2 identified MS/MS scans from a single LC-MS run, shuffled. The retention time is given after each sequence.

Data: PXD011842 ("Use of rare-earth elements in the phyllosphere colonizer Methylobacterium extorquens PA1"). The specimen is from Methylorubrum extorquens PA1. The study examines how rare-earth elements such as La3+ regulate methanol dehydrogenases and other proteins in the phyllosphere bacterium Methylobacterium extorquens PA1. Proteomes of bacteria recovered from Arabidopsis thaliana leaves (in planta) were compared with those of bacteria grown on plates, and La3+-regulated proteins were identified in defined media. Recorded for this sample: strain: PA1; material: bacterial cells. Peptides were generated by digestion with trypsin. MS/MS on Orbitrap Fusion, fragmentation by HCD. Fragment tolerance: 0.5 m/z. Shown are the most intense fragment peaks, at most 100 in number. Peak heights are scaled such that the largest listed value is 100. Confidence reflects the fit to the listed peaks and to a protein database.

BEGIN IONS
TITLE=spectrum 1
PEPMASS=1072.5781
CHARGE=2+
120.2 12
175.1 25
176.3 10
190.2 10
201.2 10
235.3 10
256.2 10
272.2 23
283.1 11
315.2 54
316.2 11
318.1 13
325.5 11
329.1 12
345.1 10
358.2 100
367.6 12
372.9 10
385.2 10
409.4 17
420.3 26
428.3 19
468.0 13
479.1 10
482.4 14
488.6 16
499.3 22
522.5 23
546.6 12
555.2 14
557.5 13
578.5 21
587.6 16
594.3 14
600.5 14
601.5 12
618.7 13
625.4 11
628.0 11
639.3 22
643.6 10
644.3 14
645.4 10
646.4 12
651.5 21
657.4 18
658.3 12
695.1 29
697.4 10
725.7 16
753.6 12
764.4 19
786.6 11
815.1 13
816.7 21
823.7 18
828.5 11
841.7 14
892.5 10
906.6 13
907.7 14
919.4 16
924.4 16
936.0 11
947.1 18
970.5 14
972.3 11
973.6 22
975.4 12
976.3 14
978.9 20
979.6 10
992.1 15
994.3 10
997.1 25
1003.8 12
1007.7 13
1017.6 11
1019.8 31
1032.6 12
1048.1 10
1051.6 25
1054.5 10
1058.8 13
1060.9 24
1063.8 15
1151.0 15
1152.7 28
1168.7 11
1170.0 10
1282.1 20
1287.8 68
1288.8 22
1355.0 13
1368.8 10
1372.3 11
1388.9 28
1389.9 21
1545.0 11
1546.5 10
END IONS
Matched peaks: 1287.8 y11, 695.1 y12^2+, 1388.9 y12, 175.1 y1, 272.2 y2, 522.5 y4, 1288.8 y11 iso1, 639.3 b6-H2O, 499.3 b4, 1389.9 y12 iso1, 651.5 y5, 764.4 y6, 657.4 b6, 823.7 y15^2+, 409.4 y3, 1063.8 prec-H2O^2+, 600.5 b5, 482.4 b4-NH3, 1545.0 y14, 256.2 b2, 892.5 y7
Rank 1: [Carbamyl]-LVNETGVTPALNQIELHPR, strong, 90%
tR = 82.9 min

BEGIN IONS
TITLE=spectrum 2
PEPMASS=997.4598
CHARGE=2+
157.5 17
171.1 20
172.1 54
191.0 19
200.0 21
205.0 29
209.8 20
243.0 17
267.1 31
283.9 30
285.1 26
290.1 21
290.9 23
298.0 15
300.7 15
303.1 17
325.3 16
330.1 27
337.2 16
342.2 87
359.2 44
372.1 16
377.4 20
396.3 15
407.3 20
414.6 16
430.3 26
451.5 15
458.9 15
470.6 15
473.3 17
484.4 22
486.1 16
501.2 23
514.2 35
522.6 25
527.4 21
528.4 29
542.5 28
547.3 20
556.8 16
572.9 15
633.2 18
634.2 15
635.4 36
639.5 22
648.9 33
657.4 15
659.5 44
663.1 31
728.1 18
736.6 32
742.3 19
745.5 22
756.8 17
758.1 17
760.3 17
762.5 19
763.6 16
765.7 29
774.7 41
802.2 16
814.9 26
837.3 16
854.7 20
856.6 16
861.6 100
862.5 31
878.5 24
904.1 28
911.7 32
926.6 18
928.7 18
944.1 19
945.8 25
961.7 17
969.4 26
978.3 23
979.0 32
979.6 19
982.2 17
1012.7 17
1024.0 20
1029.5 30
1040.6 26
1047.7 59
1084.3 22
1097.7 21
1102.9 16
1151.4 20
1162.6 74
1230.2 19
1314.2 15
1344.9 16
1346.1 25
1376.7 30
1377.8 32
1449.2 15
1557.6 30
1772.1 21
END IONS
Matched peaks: 861.6 y9, 342.2 b3, 1162.6 y12, 1047.7 y11, 172.1 b1, 359.2 y3, 659.5 y7, 774.7 y8, 1377.8 y14 iso1, 267.1 b2-H2O, 862.5 y9 iso1, 1376.7 y14, 430.3 y4, 501.2 y5, 484.4 y5-NH3, 325.3 b3-NH3
Rank 1: [Carbamyl]-QLGFEDVDDASDGTAALAR, strong, 90%
tR = 86.3 min